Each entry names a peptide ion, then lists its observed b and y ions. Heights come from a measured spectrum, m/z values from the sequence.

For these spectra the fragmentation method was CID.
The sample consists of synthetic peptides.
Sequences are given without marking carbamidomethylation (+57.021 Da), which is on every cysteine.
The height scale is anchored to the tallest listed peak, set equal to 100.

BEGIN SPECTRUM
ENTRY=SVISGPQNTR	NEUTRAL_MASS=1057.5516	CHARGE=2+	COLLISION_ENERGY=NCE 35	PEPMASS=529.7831
[436.7329, 100.00] y8²⁺
[759.3744, 49.95] y7
[672.3423, 36.13] y6
[615.3209, 23.94] y5
[872.4584, 14.04] y8
[387.2238, 12.82] b4
[300.1918, 12.05] b3
[187.1077, 9.36] b2
[444.2453, 5.65] b5
[380.1908, 5.45] y7²⁺
[336.6748, 4.51] y6²⁺
[390.2096, 2.80] y3
[276.1666, 2.60] y2
[175.1190, 2.30] y1
[783.3995, 1.77] b8
[884.4472, 1.54] b9
[308.1641, 1.39] y5²⁺
[669.3566, 1.03] b7
[486.2671, 1.00] y9²⁺
[518.2681, 0.78] y4
[541.2980, 0.20] b6
[971.5269, 0.01] y9
END SPECTRUM

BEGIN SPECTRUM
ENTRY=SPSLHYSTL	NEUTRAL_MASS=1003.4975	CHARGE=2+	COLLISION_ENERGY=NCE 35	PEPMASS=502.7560
[459.2400, 100.00] y8²⁺
[873.4101, 95.56] b8
[772.3624, 83.25] b7
[820.4199, 69.29] y7
[437.2087, 61.18] b8²⁺
[233.1496, 55.91] y2
[685.3304, 44.04] b6
[522.2671, 37.52] b5
[410.7136, 36.04] y7²⁺
[185.0921, 31.84] b2
[483.2449, 24.55] y4
[620.3038, 22.61] y5
[385.2082, 15.32] b4
[733.3879, 13.40] y6
[320.1816, 12.13] y3
[367.1976, 8.14] y6²⁺
[386.6848, 7.93] b7²⁺
[343.1689, 6.49] b6²⁺
[272.1241, 4.83] b3
[917.4727, 2.42] y8
[261.6372, 0.73] b5²⁺
END SPECTRUM

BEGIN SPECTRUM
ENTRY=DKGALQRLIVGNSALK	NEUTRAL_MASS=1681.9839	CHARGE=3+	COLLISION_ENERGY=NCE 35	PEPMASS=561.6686
[720.4383, 100.00] y14²⁺
[688.3988, 18.51] y7
[691.9276, 16.98] y13²⁺
[656.4090, 11.94] y12²⁺
[599.8669, 9.81] y11²⁺
[589.3304, 9.37] y6
[498.3035, 7.74] b9²⁺
[712.4044, 7.73] b14²⁺
[769.4315, 4.97] b7
[441.7614, 4.88] b8²⁺
[535.8376, 4.39] y10²⁺
[801.4828, 3.83] y8
[547.8376, 3.78] b10²⁺
[768.9465, 3.72] b15²⁺
[244.1292, 3.69] b2
[485.2718, 3.23] b5
[260.1969, 1.79] y2
[372.1878, 1.74] b4
[385.2194, 1.73] b7²⁺
[331.2340, 1.72] y3
[914.5670, 1.66] y9
[532.3090, 1.40] y5
[676.8859, 1.39] b13²⁺
[633.3699, 1.35] b12²⁺
[418.2660, 1.16] y4
[882.5156, 0.97] b8
[344.7030, 0.94] y7²⁺
[301.1506, 0.86] b3
[995.5997, 0.82] b9
[576.3484, 0.64] b11²⁺
[613.3304, 0.64] b6
[784.4858, 0.62] y15²⁺
[401.2451, 0.55] y8²⁺
[1311.8107, 0.40] y12
[243.1396, 0.34] b5²⁺
[1094.6681, 0.29] b10
[295.1689, 0.19] y6²⁺
[1265.7324, 0.12] b12
[307.1689, 0.08] b6²⁺
[1070.6681, 0.06] y10
[166.1206, 0.05] y3²⁺
[1198.7267, 0.03] y11
[1151.6896, 0.03] b11
END SPECTRUM

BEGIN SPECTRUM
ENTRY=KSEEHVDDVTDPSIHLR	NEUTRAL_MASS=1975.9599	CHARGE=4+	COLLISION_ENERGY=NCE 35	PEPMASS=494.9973
[361.7190, 100.00] y6²⁺
[628.2755, 86.04] b11²⁺
[616.9623, 10.24] y16³⁺
[611.2784, 7.08] b5
[425.2619, 5.69] y3
[538.3460, 4.77] y4
[520.2382, 4.58] b9²⁺
[634.3175, 4.56] y11²⁺
[625.3780, 4.51] y5
[469.7563, 3.51] y8²⁺
[470.7040, 3.42] b8²⁺
[480.5477, 3.34] b13³⁺
[456.2369, 2.51] y12³⁺
[563.9286, 2.23] b15³⁺
[413.1905, 2.19] b7²⁺
[519.2905, 2.08] y9²⁺
[570.7620, 2.04] b10²⁺
[474.2195, 2.02] b4
[576.8040, 1.69] y10²⁺
[720.3179, 1.65] b13²⁺
[288.2030, 1.47] y2
[722.4308, 1.41] y6
[355.6770, 1.35] b6²⁺
[419.1861, 1.21] b11³⁺
[419.2325, 1.21] y7²⁺
[451.5370, 1.19] b12³⁺
[710.3468, 1.15] b6
[683.8517, 0.95] y12²⁺
[314.1384, 0.95] b8³⁺
[269.6766, 0.95] y4²⁺
[676.8019, 0.88] b12²⁺
[279.8241, 0.83] y7³⁺
[213.1346, 0.75] y3²⁺
[173.0921, 0.73] b3²⁺
[587.9516, 0.70] y15³⁺
[175.1190, 0.70] y1
[313.1927, 0.70] y5²⁺
[313.5067, 0.70] y8³⁺
[347.1612, 0.65] b9³⁺
[825.3737, 0.63] b7
[423.2141, 0.61] y11³⁺
[518.2424, 0.60] b14³⁺
[306.1428, 0.58] b5²⁺
[776.8599, 0.49] b14²⁺
[380.8438, 0.42] b10³⁺
[216.1343, 0.34] b2
[345.1768, 0.33] b3
[346.5294, 0.29] y9³⁺
[938.5054, 0.29] y8
[837.4577, 0.26] y7
[940.4007, 0.17] b8
[1039.4691, 0.16] b9
[204.4310, 0.09] b5³⁺
[241.4818, 0.08] y6³⁺
[209.1309, 0.08] y5³⁺
[237.4538, 0.06] b6³⁺
[237.6134, 0.06] b4²⁺
[881.4238, 0.06] y15²⁺
[1255.5437, 0.04] b11
[142.4255, 0.03] y3³⁺
END SPECTRUM

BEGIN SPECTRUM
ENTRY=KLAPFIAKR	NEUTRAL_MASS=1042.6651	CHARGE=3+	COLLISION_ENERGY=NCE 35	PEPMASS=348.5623
[458.2924, 100.00] y8²⁺
[366.2318, 38.18] y6²⁺
[401.7503, 35.50] y7²⁺
[374.2510, 27.20] y3
[557.3446, 11.03] b5
[487.3351, 8.16] y4
[303.2139, 6.22] y2
[244.1712, 5.73] y4²⁺
[187.6292, 4.08] y3²⁺
[175.1190, 3.86] y1
[410.2762, 3.36] b4
[731.4563, 3.35] y6
[335.7180, 2.31] b6²⁺
[634.4035, 1.79] y5
[157.1153, 1.63] b3²⁺
[313.2234, 1.09] b3
[670.4286, 1.08] b6
[242.1863, 0.91] b2
[317.7054, 0.75] y5²⁺
[435.2840, 0.57] b8²⁺
[741.4658, 0.32] b7
[371.2365, 0.32] b7²⁺
[152.1106, 0.22] y2²⁺
[279.1759, 0.16] b5²⁺
[802.4934, 0.02] y7
END SPECTRUM

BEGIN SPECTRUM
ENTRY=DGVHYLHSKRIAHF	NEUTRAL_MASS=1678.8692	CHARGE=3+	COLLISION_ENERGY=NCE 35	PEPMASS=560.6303
[704.8835, 100.00] y11²⁺
[757.9024, 74.83] b13²⁺
[636.3540, 58.07] y10²⁺
[554.8223, 49.49] y9²⁺
[498.2803, 16.76] y8²⁺
[689.3729, 15.88] b12²⁺
[429.7509, 14.24] y7²⁺
[409.1830, 12.90] b4
[487.2664, 9.55] y4
[244.1368, 6.65] y4²⁺
[643.3674, 6.59] y5
[685.3304, 6.28] b6
[754.4177, 5.80] y12²⁺
[572.2463, 5.76] b5
[166.0863, 5.62] y1
[455.2143, 5.60] b8²⁺
[303.1452, 5.53] y2
[822.3893, 5.47] b7
[858.4944, 5.33] y7
[343.1689, 4.76] b6²⁺
[411.6983, 4.67] b7²⁺
[272.1241, 4.34] b3
[519.2618, 4.28] b9²⁺
[386.2348, 3.04] y6²⁺
[322.1874, 2.96] y5²⁺
[597.3123, 2.69] b10²⁺
[771.4624, 1.86] y6
[374.1823, 1.39] y3
[995.5533, 1.36] y8
[1108.6375, 1.04] y9
[173.0557, 0.68] b2
[1271.7008, 0.29] y10
[1037.5164, 0.26] b9
[909.4213, 0.23] b8
[1193.6174, 0.12] b10
END SPECTRUM

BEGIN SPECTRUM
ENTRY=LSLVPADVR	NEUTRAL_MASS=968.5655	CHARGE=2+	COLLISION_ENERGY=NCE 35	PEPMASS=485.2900
[557.3042, 100.00] y5
[413.2758, 48.24] b4
[385.2320, 24.76] y7²⁺
[656.3726, 11.97] y6
[769.4567, 11.96] y7
[314.2074, 9.37] b3
[274.1874, 5.74] y2
[279.1557, 4.47] y5²⁺
[201.1234, 3.93] b2
[696.3926, 3.41] b7
[856.4887, 1.56] y8
[460.2514, 0.65] y4
[328.6899, 0.63] y6²⁺
[428.7480, 0.50] y8²⁺
[389.2143, 0.42] y3
[510.3286, 0.35] b5
[581.3657, 0.30] b6
[175.1190, 0.25] y1
[795.4611, 0.20] b8
END SPECTRUM